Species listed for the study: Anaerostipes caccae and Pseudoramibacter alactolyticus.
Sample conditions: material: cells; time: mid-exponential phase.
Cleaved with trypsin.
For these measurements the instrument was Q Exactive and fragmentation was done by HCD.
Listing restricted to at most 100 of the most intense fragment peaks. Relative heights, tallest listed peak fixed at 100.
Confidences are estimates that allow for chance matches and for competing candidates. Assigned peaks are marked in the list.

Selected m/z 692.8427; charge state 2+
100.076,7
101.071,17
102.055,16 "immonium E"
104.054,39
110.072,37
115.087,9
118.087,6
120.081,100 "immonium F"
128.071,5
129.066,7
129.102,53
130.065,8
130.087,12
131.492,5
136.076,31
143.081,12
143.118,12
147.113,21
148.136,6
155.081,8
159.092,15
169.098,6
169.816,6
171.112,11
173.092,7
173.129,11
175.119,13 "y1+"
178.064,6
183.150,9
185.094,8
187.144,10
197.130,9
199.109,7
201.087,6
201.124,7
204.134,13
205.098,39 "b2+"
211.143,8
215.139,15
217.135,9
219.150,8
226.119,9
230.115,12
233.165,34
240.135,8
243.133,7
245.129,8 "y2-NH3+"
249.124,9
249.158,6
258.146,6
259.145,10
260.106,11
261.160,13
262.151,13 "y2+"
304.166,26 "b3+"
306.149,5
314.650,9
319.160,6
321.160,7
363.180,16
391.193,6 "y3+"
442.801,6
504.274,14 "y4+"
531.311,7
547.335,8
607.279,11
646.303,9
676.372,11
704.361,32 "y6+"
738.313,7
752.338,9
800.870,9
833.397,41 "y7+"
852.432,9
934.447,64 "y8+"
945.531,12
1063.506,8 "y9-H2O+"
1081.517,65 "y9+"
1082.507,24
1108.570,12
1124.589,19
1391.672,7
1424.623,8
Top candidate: FGVFTEAELESR [confident, 99%]
Molecular formula: C62H93N15O21 | Calculated mass: 1383.6670 Da | Error: +2.7 ppm | Explained intensity: 36% | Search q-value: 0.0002 | Protein match: Glutamate--ammonia ligase, catalytic domain protein (glnA, B0MIV8) | Observed mass: 1383.671 Da | Order not shown by the fragments: F1-G2, A7-E8